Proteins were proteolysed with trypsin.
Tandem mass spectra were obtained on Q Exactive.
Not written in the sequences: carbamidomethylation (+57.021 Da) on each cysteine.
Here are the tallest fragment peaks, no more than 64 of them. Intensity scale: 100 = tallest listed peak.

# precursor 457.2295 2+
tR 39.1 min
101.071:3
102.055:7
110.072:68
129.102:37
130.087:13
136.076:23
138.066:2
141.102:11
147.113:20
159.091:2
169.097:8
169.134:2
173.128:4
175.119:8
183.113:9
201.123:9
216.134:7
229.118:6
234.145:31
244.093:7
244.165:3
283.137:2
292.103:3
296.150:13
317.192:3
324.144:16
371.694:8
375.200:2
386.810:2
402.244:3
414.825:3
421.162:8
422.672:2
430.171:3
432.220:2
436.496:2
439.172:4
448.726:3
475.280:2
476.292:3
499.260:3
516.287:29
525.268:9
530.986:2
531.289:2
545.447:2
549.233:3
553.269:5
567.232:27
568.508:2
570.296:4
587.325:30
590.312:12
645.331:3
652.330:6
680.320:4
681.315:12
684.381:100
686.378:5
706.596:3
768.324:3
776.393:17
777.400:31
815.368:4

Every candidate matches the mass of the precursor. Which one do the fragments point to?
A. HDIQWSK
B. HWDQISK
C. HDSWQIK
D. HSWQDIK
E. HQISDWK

Choose B, HWDQISK. Matched b and y fragment ions: 4 for A, 9 for B, 2 for C, 2 for D and 2 for E.

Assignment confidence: high, 99%
Ions assigned: [(101.071, "Imm-Q"), (110.072, "Imm-H"), (129.102, "y1-18"), (130.087, "y1-17"), (147.113, "y1"), (159.091, "Imm-W"), (216.134, "y2-18"), (234.145, "y2"), (296.150, "a2"), (324.144, "b2"), (421.162, "b3-18"), (430.171, "internal-WDQ"), (439.172, "b3"), (475.280, "y4"), (567.232, "b4"), (590.312, "y5"), (680.320, "b5"), (776.393, "y6")]